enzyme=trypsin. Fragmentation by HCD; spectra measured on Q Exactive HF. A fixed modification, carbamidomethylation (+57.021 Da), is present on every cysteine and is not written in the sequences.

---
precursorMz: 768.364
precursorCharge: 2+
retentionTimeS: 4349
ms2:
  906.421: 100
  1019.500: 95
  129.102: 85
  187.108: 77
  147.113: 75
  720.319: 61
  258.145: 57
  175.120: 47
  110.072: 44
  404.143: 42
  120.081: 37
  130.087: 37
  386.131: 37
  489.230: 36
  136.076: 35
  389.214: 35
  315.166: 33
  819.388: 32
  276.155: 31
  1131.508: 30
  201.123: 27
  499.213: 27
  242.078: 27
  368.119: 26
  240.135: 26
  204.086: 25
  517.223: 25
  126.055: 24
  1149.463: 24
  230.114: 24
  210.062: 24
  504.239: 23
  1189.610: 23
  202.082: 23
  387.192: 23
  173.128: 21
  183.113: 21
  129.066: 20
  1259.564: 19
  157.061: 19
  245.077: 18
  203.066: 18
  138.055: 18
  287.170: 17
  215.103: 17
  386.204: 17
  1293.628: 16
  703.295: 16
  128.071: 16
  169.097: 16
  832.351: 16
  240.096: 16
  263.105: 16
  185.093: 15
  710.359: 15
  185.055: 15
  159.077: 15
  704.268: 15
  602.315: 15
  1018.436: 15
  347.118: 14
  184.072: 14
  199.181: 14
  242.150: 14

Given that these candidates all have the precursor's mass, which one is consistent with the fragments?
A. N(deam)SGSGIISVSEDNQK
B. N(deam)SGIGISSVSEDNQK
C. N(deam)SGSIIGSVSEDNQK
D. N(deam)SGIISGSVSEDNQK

Result: A, N(deam)SGSGIISVSEDNQK. Matches (b and y ions) = 12 for A, 7 for B, 9 for C and 7 for D.

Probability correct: 98%
Fragment matches: [(129.10, "y(1)-18"), (130.09, "y(1)-17"), (147.11, "y(1)"), (169.10, "SV-18 internal"), (173.13, "IS-28 internal"), (183.11, "IS-18 internal"), (184.07, "GSG-18 internal"), (185.06, "b(2)-18"), (187.11, "SV internal"), (201.12, "IS internal"), (202.08, "GSG internal"), (203.07, "b(2)"), (242.08, "b(3)-18"), (245.08, "ED internal"), (258.15, "y(2)-17"), (315.17, "GSGI internal"), (347.12, "b(4)"), (386.13, "b(5)-18"), (389.21, "y(3)"), (404.14, "b(5)"), (489.23, "a(6)"), (499.21, "b(6)-18"), (504.24, "y(4)"), (517.22, "b(6)"), (703.30, "y(6)-17"), (720.32, "y(6)"), (819.39, "y(7)"), (906.42, "y(8)"), (1019.50, "y(9)"), (1189.61, "y(11)")]